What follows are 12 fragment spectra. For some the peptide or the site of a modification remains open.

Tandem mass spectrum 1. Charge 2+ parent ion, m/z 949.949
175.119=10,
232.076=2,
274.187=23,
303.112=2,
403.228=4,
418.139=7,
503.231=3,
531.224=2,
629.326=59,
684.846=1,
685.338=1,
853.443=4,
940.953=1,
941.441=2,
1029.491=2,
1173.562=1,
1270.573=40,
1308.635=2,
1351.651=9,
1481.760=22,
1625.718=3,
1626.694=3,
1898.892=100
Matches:
- C[+71.0371]GADIPIEERDPEEVR (90%)
Protein: Methylthioribose-1-phosphate isomerase (mtnA, O31662)
What each peak is: {"y1": 175.119, "b2": 232.076, "y2": 274.187, "b3": 303.112, "y3": 403.228, "b4": 418.139, "a5": 503.231, "b5": 531.224, "y5": 629.326, "y11++": 684.846, "parent-H2O++": 940.953, "parent-NH3++": 941.441, "y8": 1029.491, "b11": 1270.573, "y11-NH3": 1351.651, "y12": 1481.760, "b14": 1625.718, "parent": 1898.892}

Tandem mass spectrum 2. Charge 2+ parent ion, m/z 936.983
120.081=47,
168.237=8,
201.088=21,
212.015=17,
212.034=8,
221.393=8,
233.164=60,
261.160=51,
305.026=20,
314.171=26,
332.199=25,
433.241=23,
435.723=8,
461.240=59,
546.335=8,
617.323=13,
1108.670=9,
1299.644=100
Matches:
- FIAEIPDDLLENLNEK (90%)
Modified residues: none
Protein: ATP-dependent DNA helicase PcrA (pcrA, O34580)
What each peak is: {"F immonium": 120.081, "internal-AE": 201.088, "a2": 233.164, "b2": 261.160, "internal-IAE": 314.171, "b3": 332.199, "b4": 461.240, "y5": 617.323, "y11": 1299.644}

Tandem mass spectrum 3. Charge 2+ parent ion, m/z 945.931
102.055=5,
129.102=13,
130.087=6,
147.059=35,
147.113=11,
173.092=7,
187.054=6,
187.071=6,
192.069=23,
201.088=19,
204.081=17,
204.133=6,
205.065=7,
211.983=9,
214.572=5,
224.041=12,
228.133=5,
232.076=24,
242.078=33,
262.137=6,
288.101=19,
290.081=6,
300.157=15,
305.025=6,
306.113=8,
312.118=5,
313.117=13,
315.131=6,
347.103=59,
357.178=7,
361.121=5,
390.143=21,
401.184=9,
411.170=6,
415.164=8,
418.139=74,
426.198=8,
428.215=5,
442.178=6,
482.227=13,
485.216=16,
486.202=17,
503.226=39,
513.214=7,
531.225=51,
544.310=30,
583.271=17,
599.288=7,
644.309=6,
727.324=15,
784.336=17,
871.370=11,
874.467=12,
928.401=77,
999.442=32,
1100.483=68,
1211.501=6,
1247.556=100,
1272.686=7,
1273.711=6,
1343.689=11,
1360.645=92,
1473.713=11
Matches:
- GC[+71.0371]DAIIFTAGSGGSTGYDK (90%)
Protein: Uncharacterized sugar epimerase YhfK (yhfK, O07609)
What each peak is: {"y1-H2O": 129.102, "y1-NH3": 130.087, "y1": 147.113, "internal-TA": 173.092, "internal-DA": 187.071, "a2": 204.081, "b2": 232.076, "y2": 262.137, "internal-C[+71.0371]D": 290.081, "internal-DAI": 300.157, "b3": 347.103, "a4": 390.143, "b4": 418.139, "y4": 482.227, "a5": 503.226, "b5-H2O": 513.214, "b5": 531.225, "y5": 583.271, "b6": 644.309, "y7": 727.324, "y8": 784.336, "y9": 871.370, "y10": 928.401, "y11": 999.442, "y12": 1100.483, "y13": 1247.556, "y14": 1360.645, "y15": 1473.713}

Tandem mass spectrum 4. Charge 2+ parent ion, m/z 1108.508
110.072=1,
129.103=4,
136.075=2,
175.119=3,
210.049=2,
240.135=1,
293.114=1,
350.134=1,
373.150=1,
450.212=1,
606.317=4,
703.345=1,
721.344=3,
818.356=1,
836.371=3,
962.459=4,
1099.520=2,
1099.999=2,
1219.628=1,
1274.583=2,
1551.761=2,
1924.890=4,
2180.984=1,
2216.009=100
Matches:
- YEGWEFLGAVLDDDRTC[+71.0371]R (90%)
Protein: Succinate dehydrogenase flavoprotein subunit (sdhA, P08065)
What each peak is: {"Y immonium": 136.075, "y1": 175.119, "b2": 293.114, "b3": 350.134, "internal-EGW": 373.150, "y3": 450.212, "y4": 606.317, "y5": 721.344, "y6-H2O": 818.356, "y6": 836.371, "y16++": 962.459, "parent-NH3++": 1099.999, "y11-NH3": 1274.583, "y13": 1551.761, "parent": 2216.009}

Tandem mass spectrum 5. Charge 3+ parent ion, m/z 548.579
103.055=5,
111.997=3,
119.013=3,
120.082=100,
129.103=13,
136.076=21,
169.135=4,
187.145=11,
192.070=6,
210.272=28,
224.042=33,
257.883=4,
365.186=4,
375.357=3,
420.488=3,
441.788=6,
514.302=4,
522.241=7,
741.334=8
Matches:
- KMFDYAFDNFSMK (90%)
Modified residues: none
Protein: D-alanyl-D-alanine carboxypeptidase DacA (dacA, P08750)
What each peak is: {"F immonium": 120.082, "y1-H2O": 129.103, "Y immonium": 136.076, "y3": 365.186, "b4": 522.241, "y6": 741.334}

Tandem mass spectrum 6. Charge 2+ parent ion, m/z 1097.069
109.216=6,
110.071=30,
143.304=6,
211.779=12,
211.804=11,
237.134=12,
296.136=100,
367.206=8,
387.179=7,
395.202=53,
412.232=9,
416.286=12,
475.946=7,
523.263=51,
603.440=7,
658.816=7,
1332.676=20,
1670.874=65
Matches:
- TGHVQPAGIAGELC[+71.0371]VSGEGLVK (60%)
What each peak is: {"H immonium": 110.071, "internal-HV": 237.134, "b3": 296.136, "a4": 367.206, "b4": 395.202, "y4": 416.286, "b5": 523.263, "y13": 1332.676, "y17": 1670.874}

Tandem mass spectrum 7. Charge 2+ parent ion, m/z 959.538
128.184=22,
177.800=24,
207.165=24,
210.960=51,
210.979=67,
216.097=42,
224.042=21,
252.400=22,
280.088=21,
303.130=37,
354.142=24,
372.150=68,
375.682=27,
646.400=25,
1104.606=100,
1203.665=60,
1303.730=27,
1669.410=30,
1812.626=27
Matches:
- SQSSIIVVGGGLAGLM[Oxidation]ATIK (60%)
What each peak is: {"b2": 216.097, "b3": 303.130, "b4-H2O": 372.150, "y12": 1104.606, "y13": 1203.665}

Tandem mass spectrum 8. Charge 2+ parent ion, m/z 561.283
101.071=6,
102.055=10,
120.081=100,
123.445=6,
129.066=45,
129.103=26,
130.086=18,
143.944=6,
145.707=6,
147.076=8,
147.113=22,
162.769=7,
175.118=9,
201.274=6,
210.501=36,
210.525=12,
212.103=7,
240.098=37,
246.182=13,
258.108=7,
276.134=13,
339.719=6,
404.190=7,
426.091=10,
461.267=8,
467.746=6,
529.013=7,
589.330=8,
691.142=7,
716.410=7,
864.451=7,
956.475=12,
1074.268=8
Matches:
- EQFQQSQVK (99%)
Modified residues: none
Protein: Resolvase homolog YokA (yokA, O32006)
What each peak is: {"Q immonium": 101.071, "a1": 102.055, "F immonium": 120.081, "y1-H2O": 129.103, "y1-NH3": 130.086, "y1": 147.113, "b2-H2O": 240.098, "y2": 246.182, "b2": 258.108, "internal-QF": 276.134, "internal-QFQ": 404.190, "y4": 461.267, "y5": 589.330, "y7": 864.451}

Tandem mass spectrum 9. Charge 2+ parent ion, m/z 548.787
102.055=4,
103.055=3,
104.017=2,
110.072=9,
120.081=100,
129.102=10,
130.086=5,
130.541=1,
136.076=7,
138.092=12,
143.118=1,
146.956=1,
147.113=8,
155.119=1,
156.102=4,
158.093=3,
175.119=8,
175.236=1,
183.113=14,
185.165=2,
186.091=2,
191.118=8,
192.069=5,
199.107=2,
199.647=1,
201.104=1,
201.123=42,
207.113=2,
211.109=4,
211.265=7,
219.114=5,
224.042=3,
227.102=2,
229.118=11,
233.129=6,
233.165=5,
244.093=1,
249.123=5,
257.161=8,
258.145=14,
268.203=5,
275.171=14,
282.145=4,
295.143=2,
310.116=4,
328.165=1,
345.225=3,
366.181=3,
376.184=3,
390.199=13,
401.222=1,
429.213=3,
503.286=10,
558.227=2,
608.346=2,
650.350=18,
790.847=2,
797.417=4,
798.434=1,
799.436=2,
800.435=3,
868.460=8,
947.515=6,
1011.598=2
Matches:
- EVAFFIDQK (99%)
Modified residues: none
Protein: Uncharacterized protein YwqB (ywqB, P96714)
What each peak is: {"a1": 102.055, "F immonium": 120.081, "y1-H2O": 129.102, "y1-NH3": 130.086, "y1": 147.113, "internal-AF-CO": 191.118, "a2": 201.123, "b2-H2O": 211.109, "internal-AF": 219.114, "b2": 229.118, "internal-DQ": 244.093, "y2-H2O": 257.161, "y2-NH3": 258.145, "y2": 275.171, "b3-H2O": 282.145, "internal-FF": 295.143, "internal-AFF": 366.181, "internal-FID": 376.184, "y3": 390.199, "b4-H2O": 429.213, "y4": 503.286, "y5": 650.350, "y6": 797.417, "y7": 868.460}

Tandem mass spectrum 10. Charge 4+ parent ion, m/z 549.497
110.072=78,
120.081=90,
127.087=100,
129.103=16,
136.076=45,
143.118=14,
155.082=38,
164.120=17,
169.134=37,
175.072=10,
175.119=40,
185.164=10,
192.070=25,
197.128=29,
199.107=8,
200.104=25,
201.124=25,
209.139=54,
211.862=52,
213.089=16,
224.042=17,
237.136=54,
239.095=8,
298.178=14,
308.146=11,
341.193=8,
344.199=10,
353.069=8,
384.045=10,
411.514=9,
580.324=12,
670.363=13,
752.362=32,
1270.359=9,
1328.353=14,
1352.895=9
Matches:
- GPDSDGYFHDEHVGFGFRR (60%)
What each peak is: {"H immonium": 110.072, "F immonium": 120.081, "a2": 127.087, "Y immonium": 136.076, "b2": 155.082, "y1": 175.119, "internal-HV-CO": 209.139, "internal-PD": 213.089, "internal-HV": 237.136, "y12++": 752.362}

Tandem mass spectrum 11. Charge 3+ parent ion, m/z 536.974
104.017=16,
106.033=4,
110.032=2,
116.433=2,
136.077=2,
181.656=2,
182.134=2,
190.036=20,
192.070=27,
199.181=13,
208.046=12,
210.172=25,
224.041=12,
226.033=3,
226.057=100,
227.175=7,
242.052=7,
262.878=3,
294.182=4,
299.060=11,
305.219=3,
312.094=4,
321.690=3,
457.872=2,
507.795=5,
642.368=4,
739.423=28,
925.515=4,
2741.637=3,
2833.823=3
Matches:
- ILEGTVASVPPQGGRK (90%)
Modified residues: none
Protein: ATP-dependent Clp protease ATP-binding subunit ClpX (clpX, P50866)
What each peak is: {"a2": 199.181, "b2": 227.175, "y6++": 321.690, "y6": 642.368, "y7": 739.423, "y9": 925.515}

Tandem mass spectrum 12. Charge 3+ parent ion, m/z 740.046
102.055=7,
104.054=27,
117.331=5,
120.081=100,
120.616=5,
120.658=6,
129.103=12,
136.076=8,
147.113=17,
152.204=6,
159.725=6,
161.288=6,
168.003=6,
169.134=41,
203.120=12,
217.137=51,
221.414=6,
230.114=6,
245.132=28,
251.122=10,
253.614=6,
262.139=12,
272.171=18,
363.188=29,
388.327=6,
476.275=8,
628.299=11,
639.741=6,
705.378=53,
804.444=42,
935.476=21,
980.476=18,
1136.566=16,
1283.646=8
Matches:
- IMIAGHLDEVGFMVTQITDK (99%)
Modified residues: none
Protein: Putative aminopeptidase YsdC (ysdC, P94521)
What each peak is: {"E immonium": 102.055, "M immonium": 104.054, "F immonium": 120.081, "y1-H2O": 129.103, "y1": 147.113, "a2": 217.137, "internal-TQ": 230.114, "b2": 245.132, "y2": 262.139, "y3": 363.188, "y4": 476.275, "y6": 705.378, "y7": 804.444, "y8": 935.476, "b9": 980.476, "b11": 1136.566, "b12": 1283.646}

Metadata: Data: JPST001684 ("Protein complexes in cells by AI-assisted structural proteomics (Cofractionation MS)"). The sample originates from Bacillus subtilis subsp. subtilis str. 168. Cleaved with trypsin. For these measurements the instrument was Q Exactive.